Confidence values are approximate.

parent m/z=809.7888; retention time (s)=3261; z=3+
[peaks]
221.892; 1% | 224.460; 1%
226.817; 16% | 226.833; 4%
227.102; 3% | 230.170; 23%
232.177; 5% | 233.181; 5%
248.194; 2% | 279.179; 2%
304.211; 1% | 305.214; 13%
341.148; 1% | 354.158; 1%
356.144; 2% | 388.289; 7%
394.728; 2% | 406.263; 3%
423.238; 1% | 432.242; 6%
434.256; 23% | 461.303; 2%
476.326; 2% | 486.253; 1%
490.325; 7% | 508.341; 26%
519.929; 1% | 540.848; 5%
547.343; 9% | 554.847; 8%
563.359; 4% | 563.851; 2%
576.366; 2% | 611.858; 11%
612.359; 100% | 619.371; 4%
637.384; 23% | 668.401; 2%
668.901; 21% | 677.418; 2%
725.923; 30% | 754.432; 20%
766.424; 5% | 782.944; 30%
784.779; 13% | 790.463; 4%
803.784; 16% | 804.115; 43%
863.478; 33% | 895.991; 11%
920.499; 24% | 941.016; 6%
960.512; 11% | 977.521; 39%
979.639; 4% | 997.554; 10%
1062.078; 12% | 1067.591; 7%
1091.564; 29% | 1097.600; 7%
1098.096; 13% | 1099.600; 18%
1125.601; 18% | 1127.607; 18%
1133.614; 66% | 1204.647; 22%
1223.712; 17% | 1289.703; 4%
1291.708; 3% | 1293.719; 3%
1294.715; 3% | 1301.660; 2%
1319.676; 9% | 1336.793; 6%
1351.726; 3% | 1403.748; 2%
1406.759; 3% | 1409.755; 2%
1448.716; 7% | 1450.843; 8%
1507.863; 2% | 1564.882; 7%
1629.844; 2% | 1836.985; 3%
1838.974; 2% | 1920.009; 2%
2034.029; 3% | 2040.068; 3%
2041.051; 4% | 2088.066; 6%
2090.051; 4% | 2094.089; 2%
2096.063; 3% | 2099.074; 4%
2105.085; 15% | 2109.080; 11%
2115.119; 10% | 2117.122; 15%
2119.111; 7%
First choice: [+304.2071]-ELK[+304.2071]EDINGGPEEK[+304.2071]G
ID confidence: 0.99
Other candidates: -
Molecular formula: C87[13C]21H178N20[15N]6O35; Calculated mass: 2426.3475 Da; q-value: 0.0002; Protein match: DNA-binding protein HU (Bd0711, Q6MPX7); Location: 84-97; Species: Bdellovibrio bacteriovorus; Residues whose order the peaks leave open: K13-G14
Fragment annotation:
m/z 227.102: internal PE
m/z 305.214: tag ion
m/z 341.148: internal GGPE
m/z 356.144: internal PEE
m/z 406.263: a1
m/z 423.238: y5-H2O++
m/z 432.242: y5++
m/z 434.256: b1
m/z 490.325: b3++
m/z 508.341: y2
m/z 547.343: b2
m/z 554.847: b4++
m/z 612.359: b5++
m/z 619.371: y3-H2O
m/z 637.384: y3
m/z 668.901: b6++
m/z 725.923: b7++
m/z 754.432: b8++
m/z 766.424: y4
m/z 782.944: b9++
m/z 790.463: internal LK[+304.2071]ED
m/z 803.784: p-H2O+++
m/z 804.115: p-NH3+++
m/z 863.478: y5
m/z 895.991: b11++
m/z 920.499: y6
m/z 941.016: y12++
m/z 960.512: b12++
m/z 977.521: y7
m/z 979.639: b3
m/z 997.554: y13++
m/z 1091.564: y8
m/z 1204.647: y9
m/z 1223.712: b5
m/z 1301.660: y10-H2O
m/z 1319.676: y10
m/z 1336.793: b6
m/z 1448.716: y11
m/z 1450.843: b7
m/z 1507.863: b8
m/z 1564.882: b9
m/z 1920.009: b12

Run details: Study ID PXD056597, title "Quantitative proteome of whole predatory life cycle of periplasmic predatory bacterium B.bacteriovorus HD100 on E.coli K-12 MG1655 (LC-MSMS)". Taxon: Bdellovibrio bacteriovorus HD100. Sample conditions: strain: HD100 and K-12 MG1655; material: cell pellet; genotype: wild type; medium: Ca/HEPES buffer. Peptides were produced with trypsin as the protease. The peptides were measured on Orbitrap Fusion Lumos.